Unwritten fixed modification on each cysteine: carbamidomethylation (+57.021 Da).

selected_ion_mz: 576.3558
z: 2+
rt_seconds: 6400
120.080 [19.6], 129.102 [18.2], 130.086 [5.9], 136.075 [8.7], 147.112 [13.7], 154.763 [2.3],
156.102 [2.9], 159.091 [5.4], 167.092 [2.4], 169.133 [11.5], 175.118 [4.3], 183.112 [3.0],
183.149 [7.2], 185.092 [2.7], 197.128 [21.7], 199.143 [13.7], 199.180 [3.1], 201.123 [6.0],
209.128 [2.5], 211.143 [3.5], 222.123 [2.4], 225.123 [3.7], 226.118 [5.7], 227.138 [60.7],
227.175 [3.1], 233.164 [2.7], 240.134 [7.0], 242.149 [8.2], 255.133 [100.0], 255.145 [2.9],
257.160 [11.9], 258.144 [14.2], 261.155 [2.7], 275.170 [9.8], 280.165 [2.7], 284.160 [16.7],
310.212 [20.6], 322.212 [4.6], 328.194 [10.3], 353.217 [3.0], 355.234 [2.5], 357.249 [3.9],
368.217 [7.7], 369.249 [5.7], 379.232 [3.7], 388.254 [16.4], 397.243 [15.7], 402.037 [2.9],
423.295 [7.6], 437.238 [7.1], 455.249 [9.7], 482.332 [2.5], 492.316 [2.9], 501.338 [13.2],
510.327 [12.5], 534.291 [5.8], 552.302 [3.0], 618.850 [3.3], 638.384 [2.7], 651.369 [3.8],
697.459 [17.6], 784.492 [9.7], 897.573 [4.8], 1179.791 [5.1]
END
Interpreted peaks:
y1-H2O 129.10
y1-NH3 130.09
y1 147.11
PV-CO internal 169.13
IS-H2O internal 183.11
SP internal 185.09
PV internal 197.13
LL-CO internal 199.18
IS internal 201.12
a2 227.14
LL internal 227.18
LQ internal 242.15
b2 255.13
y2-H2O 257.16
y2-NH3 258.14
y2 275.17
SPV internal 284.16
PVL internal 310.21
LLQ internal 355.23
b3 368.22
y3 388.25
ISPV internal 397.24
PVLL internal 423.30
b4-H2O 437.24
b4 455.25
y4 501.34
b5-H2O 534.29
b5 552.30
b6 651.37
y6 697.46
y7 784.49
y8 897.57
Best candidate: [+26.0157]-IDISPVLLQK
Probability correct: 90%
PTMs: an acetaldehyde adduct on the N-terminus | Calculated monoisotopic mass: 1150.6962 Da | Precursor mass error: +0.8 ppm | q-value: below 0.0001 | From protein: Double-strand break repair protein MRE11 (MRE11, P49959) | Organism: Homo sapiens | Neutral mass: 1150.697 Da | Order not shown by the fragments: I1-D2

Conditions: Source species: Homo sapiens. The sample: strain: OCI-AML5; material: cells. The proteins underwent trypsin digestion. Acquisition: HCD on Q Exactive HF.